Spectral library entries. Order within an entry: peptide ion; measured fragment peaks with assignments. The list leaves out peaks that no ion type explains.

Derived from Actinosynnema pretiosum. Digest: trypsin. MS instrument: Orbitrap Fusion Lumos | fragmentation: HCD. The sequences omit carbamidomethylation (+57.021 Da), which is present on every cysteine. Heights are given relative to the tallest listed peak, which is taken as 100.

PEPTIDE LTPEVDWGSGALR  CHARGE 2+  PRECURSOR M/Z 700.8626
102.054=15% (imm E); 158.092=11% (y1-NH3); 159.091=15% (imm W); 175.119=50% (y1); 187.143=21% (a2); 215.138=15% (b2);
288.202=13% (y2); 441.198=18% (int. PEVD); 503.293=10% (y5); 560.317=33% (y6); 746.391=100% (y7); 861.418=55% (y8);
960.490=52% (y9); 1089.523=29% (y10); 1186.578=29% (y11)
Assignment confidence: 99%

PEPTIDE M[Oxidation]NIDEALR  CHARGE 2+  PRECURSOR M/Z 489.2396
158.092=12% (y1-NH3); 175.119=51% (y1); 198.087=15% (b2-CH4SO); 245.056=7% (b2-NH3); 262.085=22% (b2); 271.176=20% (y2-NH3);
288.202=13% (y2); 311.171=7% (b3-CH4SO); 316.113=22% (int. DEA); 342.213=9% (y3-NH3); 358.160=5% (int. IDE); 359.239=38% (y3);
429.198=6% (int. IDEA); 470.271=15% (y4-H2O); 585.298=6% (y5-H2O); 586.281=7% (y5-NH3); 603.309=100% (y5); 716.393=38% (y6);
813.407=10% (y7-NH3); 830.436=16% (y7)
Assignment confidence: 99%

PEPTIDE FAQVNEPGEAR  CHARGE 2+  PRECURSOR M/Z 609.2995
101.071=25% (imm Q); 120.081=38% (imm F); 155.080=5% (int. PG); 158.092=5% (y1-NH3); 175.118=23% (y1); 187.071=5% (int. GE);
191.117=26% (a2); 200.103=11% (int. AQ); 214.118=4% (int. VN); 219.112=17% (b2); 229.129=4% (y2-NH3); 244.092=6% (int. NE);
246.155=31% (y2); 284.124=15% (int. EPG); 347.170=12% (b3); 355.158=10% (int. PGEA); 432.219=4% (y4); 512.245=26% (y5-NH3);
529.272=100% (y5); 640.298=5% (y6-H2O); 658.317=12% (y6); 755.327=13% (y7-NH3); 772.356=56% (y7); 871.424=38% (y8);
982.456=11% (y9-NH3); 999.484=11% (y9); 1070.527=4% (y10)
Assignment confidence: 99%

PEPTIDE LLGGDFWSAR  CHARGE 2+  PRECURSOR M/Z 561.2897
120.081=6% (imm F); 158.092=4% (y1-NH3); 159.091=11% (imm W); 175.119=17% (y1); 199.180=43% (a2); 227.175=7% (b2);
229.129=3% (y2-NH3); 230.076=5% (int. GGD); 246.155=10% (y2); 306.160=2% (int. FW-CO); 316.165=5% (y3-NH3); 333.187=8% (y3);
334.155=4% (int. FW); 377.143=4% (int. GGDF); 502.241=4% (y4-NH3); 519.267=12% (y4); 666.335=50% (y5); 781.355=5% (y6);
838.381=9% (y7); 878.372=4% (y8-NH3); 895.404=100% (y8); 1008.488=18% (y9)
Assignment confidence: 99%

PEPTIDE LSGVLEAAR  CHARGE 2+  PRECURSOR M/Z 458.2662
158.092=19% (y1-NH3); 173.128=40% (a2); 175.119=63% (y1); 183.112=16% (b2-H2O); 201.123=19% (b2); 215.139=9% (int. LE-CO);
229.129=22% (y2-NH3); 240.134=41% (b3-H2O); 243.133=29% (int. LE); 244.129=24% (int. SGV); 246.155=14% (y2); 258.144=13% (b3);
270.181=9% (int. GVL); 300.166=21% (y3-NH3); 314.170=17% (int. LEA); 317.192=51% (y3); 429.206=8% (y4-NH3); 446.235=41% (y4);
559.319=89% (y5); 658.388=18% (y6); 715.409=79% (y7); 784.428=9% (y8-H2O); 802.440=100% (y8)
Assignment confidence: 99%

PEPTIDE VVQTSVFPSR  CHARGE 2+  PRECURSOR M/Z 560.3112
101.071=15% (imm Q); 112.087=10% (imm R-NH3); 158.092=38% (y1-NH3); 171.149=48% (a2); 175.119=100% (y1); 185.091=9% (int. PS);
199.144=14% (b2); 212.103=16% (int. QT-H2O); 230.113=9% (int. QT); 342.176=43% (y3-NH3); 359.203=48% (y3); 452.238=11% (y8-H2O(2+));
489.245=15% (y4-NH3); 506.271=49% (y4); 605.339=26% (y5); 692.372=55% (y6); 793.419=65% (y7); 903.468=17% (y8-H2O);
904.448=17% (y8-NH3); 921.477=47% (y8)
Assignment confidence: 99%